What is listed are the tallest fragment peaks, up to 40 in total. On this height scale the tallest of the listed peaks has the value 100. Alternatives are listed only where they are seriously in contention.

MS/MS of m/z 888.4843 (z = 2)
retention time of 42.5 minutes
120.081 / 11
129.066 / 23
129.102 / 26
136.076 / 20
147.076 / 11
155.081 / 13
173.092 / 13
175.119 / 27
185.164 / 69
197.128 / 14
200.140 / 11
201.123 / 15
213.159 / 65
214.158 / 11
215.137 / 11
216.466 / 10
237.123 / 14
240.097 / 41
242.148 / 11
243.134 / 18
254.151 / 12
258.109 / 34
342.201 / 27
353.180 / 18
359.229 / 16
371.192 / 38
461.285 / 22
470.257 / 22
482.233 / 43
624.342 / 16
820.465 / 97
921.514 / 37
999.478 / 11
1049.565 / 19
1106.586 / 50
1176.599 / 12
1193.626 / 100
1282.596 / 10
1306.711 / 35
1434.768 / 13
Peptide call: VLEQLSGQTPVYSKAR 0.99
Formula: C78H130N22O25
Monoisotopic mass: 1774.9577 Da
Matched intensity: 79%
Cleavages seen: 11 of 15
Measured neutral mass: 1774.954 Da
Interpreted peaks:
m/z 136.076: immonium Y
m/z 175.119: y1+
m/z 185.164: a2+
m/z 197.128: int(PV)
m/z 200.140: int(KA)
m/z 201.123: int(LS)
m/z 213.159: b2+
m/z 215.137: int(LE-CO)
m/z 240.097: int(EQ-H2O)
m/z 242.148: int(QL)
m/z 243.134: int(LE)
m/z 258.109: int(EQ)
m/z 342.201: b3+
m/z 353.180: int(LEQ-H2O)
m/z 371.192: int(LEQ)
m/z 461.285: y4+
m/z 470.257: b4+
m/z 624.342: y5+
m/z 820.465: y7+
m/z 921.514: y8+
m/z 1049.565: y9+
m/z 1106.586: y10+
m/z 1176.599: y11-NH3+
m/z 1193.626: y11+
m/z 1306.711: y12+
m/z 1434.768: y13+

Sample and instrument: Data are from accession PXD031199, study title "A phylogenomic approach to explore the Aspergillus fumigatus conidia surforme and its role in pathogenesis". Sample details: material: conidial surface peptides (trypsin shaving); medium: potato dextrose agar. The digestion used trypsin. The instrument in this experiment was Q Exactive HF.